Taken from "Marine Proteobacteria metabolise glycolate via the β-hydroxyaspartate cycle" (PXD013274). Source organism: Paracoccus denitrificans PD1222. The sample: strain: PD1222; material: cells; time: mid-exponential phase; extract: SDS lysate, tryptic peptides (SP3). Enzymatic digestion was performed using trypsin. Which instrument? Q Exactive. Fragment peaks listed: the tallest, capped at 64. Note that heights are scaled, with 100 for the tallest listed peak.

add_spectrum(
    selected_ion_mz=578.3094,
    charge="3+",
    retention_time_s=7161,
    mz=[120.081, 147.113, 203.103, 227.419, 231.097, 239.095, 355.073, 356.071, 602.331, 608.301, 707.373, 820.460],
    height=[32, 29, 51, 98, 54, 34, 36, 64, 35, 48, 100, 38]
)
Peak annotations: y1 +K = 147.113 | y5 = 608.301 | y6 +V = 707.373 | y7 +L = 820.460 | b2 +TE = 231.097 | a2 = 203.103 | immonium F = 120.081
Proposed peptide: TEIAEVAQALVEQGFK (confidence 90%)
PTMs: none
Chemical formula: C77H125N19O26
Precursor mass error: +1.2 ppm
Matched intensity: 57%
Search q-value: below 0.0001
Protein match: Short-chain dehydrogenase/reductase SDR (Pden_3580, A1B804)
Measured neutral mass: 1731.906 Da
Stretches of unproven order: T1-E2, I3-A9, E12-F15